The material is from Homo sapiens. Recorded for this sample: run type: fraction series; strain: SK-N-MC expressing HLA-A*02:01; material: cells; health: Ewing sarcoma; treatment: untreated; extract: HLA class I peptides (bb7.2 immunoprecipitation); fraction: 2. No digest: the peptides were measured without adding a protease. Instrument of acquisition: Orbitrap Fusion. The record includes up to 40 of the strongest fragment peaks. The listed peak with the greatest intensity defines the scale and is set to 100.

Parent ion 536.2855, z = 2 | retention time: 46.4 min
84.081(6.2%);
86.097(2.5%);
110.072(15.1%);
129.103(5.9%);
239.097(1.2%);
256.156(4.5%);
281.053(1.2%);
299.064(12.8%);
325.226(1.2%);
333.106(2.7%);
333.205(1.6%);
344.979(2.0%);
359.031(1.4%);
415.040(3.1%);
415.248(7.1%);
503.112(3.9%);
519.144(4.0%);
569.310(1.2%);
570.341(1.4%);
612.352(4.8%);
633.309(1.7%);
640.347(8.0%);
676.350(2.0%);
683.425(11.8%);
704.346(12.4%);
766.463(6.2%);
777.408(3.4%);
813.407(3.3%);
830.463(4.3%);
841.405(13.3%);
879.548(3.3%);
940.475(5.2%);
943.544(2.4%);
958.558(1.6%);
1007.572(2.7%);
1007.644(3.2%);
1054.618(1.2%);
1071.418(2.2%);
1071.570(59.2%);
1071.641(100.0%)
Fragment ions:
b5+: 633.309
b6+: 704.346
b7+: 841.405
b8+: 940.475
a7+: 813.407
imm(L/I): 86.097
imm(H): 110.072
Likeliest peptide: RM[Oxidation]DTLAHVL
Estimated confidence: 95%
Molecular formula: C45H78N14O14S; Precursor error: +2.0 ppm; Intensity explained: 16%; Cleavages seen: 4 of 8; Order not shown by the fragments: R1-L5